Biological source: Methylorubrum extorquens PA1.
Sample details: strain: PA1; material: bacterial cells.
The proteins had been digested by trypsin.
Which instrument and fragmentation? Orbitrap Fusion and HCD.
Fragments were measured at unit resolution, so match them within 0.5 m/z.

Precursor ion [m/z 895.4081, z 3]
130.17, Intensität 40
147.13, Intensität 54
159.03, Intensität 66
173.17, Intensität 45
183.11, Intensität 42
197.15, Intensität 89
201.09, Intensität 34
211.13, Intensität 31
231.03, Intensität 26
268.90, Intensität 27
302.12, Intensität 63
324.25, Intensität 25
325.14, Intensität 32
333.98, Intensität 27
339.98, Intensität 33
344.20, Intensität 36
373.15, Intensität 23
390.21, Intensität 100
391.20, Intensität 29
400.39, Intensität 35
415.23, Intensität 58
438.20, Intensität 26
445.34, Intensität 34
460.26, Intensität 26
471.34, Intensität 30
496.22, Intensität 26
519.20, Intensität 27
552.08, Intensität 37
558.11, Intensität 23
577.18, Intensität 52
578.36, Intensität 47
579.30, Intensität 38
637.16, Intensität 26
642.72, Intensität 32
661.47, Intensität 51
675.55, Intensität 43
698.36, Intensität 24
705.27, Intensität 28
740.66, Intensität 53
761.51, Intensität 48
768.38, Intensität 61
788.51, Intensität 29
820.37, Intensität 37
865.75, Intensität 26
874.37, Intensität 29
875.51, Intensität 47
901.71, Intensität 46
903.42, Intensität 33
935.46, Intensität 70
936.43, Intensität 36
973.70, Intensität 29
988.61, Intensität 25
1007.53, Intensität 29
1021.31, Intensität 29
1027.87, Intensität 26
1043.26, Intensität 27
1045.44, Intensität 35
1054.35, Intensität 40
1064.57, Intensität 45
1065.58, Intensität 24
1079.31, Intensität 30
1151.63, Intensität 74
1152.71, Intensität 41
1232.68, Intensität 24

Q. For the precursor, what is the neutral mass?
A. Result 2683.202 Da; calc: (m/z − 1.00728) × 3.

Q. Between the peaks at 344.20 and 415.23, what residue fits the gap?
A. Delta = 71.03; match: alanine (A) (residue mass 71.04).

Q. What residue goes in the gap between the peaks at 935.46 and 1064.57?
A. A gap of 129.11 fits glutamate (E), residue mass 129.04.

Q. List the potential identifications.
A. LTEAYPILSIEDGMSEDDWEGWK
Probability: 99%

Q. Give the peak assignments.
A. {"y1": 147.13, "Imm-W": 159.03, "b3": 344.20, "y3-NH3": 373.15, "y3": 390.21, "y3 isotope": 391.20, "b4": 415.23, "y4": 519.20, "b6": 675.55, "y5": 705.27, "b7": 788.51, "y6": 820.37, "b16^2+": 875.51, "b8": 901.71, "y7": 935.46, "y7 isotope": 936.43, "b9": 988.61, "y18^2+": 1054.35, "y8": 1064.57, "y8 isotope": 1065.58, "y9": 1151.63, "y9 isotope": 1152.71}

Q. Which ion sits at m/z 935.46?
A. The ion y7 accounts for m/z 935.46: the last 7 residues (DDWEGWK), charge 1+.

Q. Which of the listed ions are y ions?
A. y1, y3, y4, y5, y6, y7, y8, y9 and y18.

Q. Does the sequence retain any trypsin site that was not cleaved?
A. Missed cleavages: none.